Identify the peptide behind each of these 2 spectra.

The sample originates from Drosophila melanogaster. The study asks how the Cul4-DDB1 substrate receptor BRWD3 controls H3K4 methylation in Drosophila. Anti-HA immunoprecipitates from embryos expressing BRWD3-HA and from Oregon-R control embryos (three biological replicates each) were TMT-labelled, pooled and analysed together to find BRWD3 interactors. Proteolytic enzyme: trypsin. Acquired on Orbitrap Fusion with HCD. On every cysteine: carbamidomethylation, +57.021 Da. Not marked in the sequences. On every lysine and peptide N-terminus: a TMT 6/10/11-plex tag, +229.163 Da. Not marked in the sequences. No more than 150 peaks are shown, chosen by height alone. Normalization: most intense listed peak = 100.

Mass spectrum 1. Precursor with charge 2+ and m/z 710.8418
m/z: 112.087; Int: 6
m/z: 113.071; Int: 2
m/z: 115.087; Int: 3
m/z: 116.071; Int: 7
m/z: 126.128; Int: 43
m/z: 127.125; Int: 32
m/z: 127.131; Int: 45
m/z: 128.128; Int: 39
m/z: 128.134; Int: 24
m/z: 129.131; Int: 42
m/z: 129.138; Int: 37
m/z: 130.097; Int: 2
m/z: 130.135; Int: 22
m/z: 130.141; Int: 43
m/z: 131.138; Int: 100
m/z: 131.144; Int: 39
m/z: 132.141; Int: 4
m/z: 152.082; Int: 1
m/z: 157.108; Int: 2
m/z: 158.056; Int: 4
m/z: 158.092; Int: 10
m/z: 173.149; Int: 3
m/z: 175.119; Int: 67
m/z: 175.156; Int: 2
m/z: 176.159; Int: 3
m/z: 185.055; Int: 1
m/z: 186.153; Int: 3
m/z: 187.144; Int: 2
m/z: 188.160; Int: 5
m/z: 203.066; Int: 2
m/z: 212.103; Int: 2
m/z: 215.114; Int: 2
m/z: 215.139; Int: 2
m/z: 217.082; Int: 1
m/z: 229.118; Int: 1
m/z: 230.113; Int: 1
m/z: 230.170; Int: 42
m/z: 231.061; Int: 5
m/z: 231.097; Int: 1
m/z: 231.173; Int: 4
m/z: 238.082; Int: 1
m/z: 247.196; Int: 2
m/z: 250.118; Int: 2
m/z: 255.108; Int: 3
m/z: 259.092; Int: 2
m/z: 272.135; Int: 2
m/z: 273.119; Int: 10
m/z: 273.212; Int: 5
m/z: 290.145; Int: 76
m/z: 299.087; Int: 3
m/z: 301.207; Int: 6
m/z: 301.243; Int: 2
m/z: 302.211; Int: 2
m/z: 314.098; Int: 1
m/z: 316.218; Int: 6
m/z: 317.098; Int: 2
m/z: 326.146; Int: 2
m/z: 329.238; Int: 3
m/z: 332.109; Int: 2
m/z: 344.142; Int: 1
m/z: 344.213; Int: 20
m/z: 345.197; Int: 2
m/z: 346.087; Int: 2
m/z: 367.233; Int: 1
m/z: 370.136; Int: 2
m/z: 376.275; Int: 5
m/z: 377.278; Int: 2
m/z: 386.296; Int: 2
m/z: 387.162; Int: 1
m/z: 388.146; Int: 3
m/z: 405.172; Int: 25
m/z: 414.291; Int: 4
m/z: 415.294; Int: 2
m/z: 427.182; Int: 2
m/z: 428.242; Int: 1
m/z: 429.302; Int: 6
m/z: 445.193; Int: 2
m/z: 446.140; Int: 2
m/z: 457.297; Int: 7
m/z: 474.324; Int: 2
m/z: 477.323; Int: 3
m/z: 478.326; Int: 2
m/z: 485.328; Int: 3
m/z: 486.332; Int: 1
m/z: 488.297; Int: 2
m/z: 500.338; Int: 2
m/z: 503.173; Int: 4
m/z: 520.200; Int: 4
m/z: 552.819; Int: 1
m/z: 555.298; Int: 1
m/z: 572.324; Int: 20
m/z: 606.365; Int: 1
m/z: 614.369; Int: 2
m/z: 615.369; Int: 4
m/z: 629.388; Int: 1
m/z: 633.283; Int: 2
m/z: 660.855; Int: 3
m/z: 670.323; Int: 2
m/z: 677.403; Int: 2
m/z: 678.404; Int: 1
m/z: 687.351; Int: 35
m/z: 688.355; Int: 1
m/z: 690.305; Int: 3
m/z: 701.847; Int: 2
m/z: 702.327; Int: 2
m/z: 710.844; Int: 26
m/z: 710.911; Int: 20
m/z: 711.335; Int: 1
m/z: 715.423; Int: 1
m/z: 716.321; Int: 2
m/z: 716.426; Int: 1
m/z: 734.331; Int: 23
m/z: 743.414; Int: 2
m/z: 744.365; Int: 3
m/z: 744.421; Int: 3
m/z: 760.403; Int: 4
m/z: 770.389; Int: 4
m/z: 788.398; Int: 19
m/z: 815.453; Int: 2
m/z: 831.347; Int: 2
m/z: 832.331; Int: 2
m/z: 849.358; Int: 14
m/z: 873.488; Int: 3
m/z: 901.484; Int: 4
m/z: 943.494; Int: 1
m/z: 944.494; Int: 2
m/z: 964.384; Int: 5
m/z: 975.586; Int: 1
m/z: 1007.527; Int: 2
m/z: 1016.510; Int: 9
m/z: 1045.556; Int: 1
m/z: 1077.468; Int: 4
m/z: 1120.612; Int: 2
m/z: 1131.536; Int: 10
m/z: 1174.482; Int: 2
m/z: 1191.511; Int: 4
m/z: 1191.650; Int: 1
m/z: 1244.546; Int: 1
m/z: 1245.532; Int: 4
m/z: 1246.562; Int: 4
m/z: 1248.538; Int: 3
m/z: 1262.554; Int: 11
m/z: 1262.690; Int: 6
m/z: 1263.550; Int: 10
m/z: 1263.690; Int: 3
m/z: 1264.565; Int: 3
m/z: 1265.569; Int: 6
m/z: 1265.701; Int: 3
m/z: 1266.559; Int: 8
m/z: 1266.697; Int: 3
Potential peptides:
  NLDDTIDDDR, 0.99
Mods: only the fixed ones
Ions assigned: Imm-R-17 at 112.087, tag reporter at 126.128, tag reporter at 127.125, tag reporter at 127.131, tag reporter at 128.128, tag reporter at 128.134, tag reporter at 129.131, tag reporter at 129.138, tag reporter at 130.135, tag reporter at 130.141, tag reporter at 131.138, tag reporter at 131.144, tag reporter isotope at 132.141, y1-18 at 157.108, y1-17 at 158.092, y1 at 175.119, int(TI-28) at 187.144, int(DD-28) at 203.066, int(TI) at 215.139, int(DT) at 217.082, int(LD) at 229.118, intact tag at 230.170, int(DD) at 231.061, intact tag isotope at 231.173, y2-18 at 272.135, y2-17 at 273.119, y2 at 290.145, int(DDT-18) at 314.098, a1 at 316.218, int(DDT) at 332.109, int(LDD) at 344.142, b1 at 344.213, int(DDD) at 346.087, y3-18 at 387.162, y3-17 at 388.146, y3 at 405.172, a2 at 429.302, int(LDDT) at 445.193, b2 at 457.297, y4-17 at 503.173, y4 at 520.200, b3-17 at 555.298, b3 at 572.324, y5 at 633.283, b4-17 at 670.323, b4 at 687.351, b4 isotope at 688.355, prec-17^2 at 702.327, prec^2 at 710.844, y6-18 at 716.321, y6 at 734.331, a5 at 760.403, b5-18 at 770.389, b5 at 788.398, y7-18 at 831.347, y7-17 at 832.331, y7 at 849.358, a6 at 873.488, b6 at 901.484, y8 at 964.384, b7 at 1016.510, y9 at 1077.468, b8 at 1131.536, b9 at 1246.562

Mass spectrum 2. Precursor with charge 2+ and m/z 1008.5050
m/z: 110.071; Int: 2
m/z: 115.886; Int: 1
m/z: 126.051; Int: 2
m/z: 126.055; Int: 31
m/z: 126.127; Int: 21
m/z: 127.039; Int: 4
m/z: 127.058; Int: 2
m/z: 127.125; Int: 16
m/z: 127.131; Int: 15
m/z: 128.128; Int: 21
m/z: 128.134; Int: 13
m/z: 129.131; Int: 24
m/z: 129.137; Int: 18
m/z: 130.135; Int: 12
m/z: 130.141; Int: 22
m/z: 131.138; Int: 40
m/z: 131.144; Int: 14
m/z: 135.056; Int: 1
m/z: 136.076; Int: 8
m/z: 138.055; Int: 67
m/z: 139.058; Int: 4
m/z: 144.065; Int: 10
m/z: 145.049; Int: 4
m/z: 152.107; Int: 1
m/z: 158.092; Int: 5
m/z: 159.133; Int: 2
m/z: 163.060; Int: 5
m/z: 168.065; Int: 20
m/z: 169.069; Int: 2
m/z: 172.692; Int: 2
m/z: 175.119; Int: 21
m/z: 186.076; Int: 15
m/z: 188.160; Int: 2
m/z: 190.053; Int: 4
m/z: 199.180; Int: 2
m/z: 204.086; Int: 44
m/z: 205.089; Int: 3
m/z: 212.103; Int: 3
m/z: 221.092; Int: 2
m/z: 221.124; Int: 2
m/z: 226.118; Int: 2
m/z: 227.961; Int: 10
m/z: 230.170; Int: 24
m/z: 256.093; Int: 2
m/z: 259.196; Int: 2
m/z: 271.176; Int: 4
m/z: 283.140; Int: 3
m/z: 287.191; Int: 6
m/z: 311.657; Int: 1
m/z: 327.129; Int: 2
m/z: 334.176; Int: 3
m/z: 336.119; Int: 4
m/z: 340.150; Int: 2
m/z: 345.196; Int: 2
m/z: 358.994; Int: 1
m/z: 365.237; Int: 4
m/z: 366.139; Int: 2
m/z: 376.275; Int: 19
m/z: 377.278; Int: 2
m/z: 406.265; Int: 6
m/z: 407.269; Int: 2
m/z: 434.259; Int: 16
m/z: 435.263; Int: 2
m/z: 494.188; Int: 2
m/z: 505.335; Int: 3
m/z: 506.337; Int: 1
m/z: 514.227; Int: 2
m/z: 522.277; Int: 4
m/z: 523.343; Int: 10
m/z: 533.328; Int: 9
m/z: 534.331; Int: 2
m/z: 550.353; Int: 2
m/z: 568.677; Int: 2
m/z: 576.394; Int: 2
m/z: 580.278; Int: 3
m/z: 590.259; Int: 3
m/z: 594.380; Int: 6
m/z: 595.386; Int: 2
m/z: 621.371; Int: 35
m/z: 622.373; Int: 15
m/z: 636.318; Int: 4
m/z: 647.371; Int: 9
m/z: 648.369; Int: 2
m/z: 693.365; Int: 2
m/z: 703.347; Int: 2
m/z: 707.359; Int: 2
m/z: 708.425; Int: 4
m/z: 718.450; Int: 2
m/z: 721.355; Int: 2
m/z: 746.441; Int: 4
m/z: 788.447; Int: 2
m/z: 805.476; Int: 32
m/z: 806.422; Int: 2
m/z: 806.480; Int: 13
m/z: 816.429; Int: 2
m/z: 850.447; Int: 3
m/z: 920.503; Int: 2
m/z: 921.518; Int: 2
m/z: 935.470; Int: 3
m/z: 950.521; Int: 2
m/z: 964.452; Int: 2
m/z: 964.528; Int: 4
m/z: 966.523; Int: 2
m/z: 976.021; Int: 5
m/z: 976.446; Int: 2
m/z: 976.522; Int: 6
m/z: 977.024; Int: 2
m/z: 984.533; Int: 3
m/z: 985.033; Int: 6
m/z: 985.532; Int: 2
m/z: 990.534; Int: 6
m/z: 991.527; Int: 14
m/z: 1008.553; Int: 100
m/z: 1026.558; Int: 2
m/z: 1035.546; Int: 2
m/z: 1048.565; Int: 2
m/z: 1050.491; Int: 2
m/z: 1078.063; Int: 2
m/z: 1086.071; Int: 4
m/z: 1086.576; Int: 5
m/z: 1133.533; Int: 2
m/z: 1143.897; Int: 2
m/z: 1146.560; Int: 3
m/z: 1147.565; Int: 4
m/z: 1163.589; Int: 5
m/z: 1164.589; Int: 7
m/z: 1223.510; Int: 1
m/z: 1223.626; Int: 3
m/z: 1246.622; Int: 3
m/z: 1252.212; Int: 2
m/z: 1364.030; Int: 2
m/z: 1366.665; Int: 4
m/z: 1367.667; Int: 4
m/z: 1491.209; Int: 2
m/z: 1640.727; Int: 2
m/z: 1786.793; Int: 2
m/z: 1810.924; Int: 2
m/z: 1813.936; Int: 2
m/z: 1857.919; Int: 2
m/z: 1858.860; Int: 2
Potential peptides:
  YENAVEDCTESLK, 0.90
Mods: only the fixed ones
Ions assigned: tag reporter at 126.127, tag reporter at 127.125, tag reporter at 127.131, tag reporter at 128.128, tag reporter at 128.134, tag reporter at 129.131, tag reporter at 129.137, tag reporter at 130.135, tag reporter at 130.141, tag reporter at 131.138, tag reporter at 131.144, Imm-Y at 136.076, intact tag at 230.170, a1 at 365.237, y1 at 376.275, y1 isotope at 377.278, b2 at 522.277, y3 at 576.394, b3 at 636.318, b4 at 707.359, b5 at 806.422, b6 at 935.470, y6 at 966.523, b7 at 1050.491, b12 at 1640.727